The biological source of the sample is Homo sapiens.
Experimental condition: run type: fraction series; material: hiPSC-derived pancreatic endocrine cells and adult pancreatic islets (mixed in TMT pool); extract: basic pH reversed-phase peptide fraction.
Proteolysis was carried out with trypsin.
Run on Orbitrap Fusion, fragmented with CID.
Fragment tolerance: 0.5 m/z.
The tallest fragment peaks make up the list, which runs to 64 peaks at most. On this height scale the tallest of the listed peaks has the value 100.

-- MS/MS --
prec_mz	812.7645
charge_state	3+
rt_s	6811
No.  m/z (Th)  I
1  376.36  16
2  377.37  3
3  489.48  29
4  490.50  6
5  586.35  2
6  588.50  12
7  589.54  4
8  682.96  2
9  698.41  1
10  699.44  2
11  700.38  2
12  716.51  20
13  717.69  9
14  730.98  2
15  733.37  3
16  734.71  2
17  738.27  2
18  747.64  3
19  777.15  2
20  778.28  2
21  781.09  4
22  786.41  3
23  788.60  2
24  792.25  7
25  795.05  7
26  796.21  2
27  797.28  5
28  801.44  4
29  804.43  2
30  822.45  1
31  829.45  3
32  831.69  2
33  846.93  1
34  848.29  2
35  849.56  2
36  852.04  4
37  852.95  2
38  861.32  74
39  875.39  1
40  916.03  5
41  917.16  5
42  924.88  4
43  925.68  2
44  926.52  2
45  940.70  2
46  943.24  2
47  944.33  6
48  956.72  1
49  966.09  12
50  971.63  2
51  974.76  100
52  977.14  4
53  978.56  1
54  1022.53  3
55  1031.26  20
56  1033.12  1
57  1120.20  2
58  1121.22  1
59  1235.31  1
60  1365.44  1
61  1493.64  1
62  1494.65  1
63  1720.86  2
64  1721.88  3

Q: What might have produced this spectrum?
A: [+229.1629]-VAGEFDQGSDEENIQVLK[+229.1629]
Estimated confidence: 0.99

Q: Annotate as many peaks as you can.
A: 376.36 = y1; 377.37 = y1 iso1; 489.48 = y2; 490.50 = y2 iso1; 586.35 = b4; 588.50 = y3; 589.54 = y3 iso1; 699.44 = y4-NH3; 716.51 = y4; 717.69 = y4 iso1; 733.37 = b5; 747.64 = b12++; 795.05 = y12++; 804.43 = b13++; 852.04 = b14-H2O++; 861.32 = b14++; 916.03 = b15-H2O++; 917.16 = y14-H2O++; 924.88 = b15++; 974.76 = b16++; 1031.26 = b17++; 1720.86 = b14

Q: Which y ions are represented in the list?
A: y1, y2, y3, y4 and y12.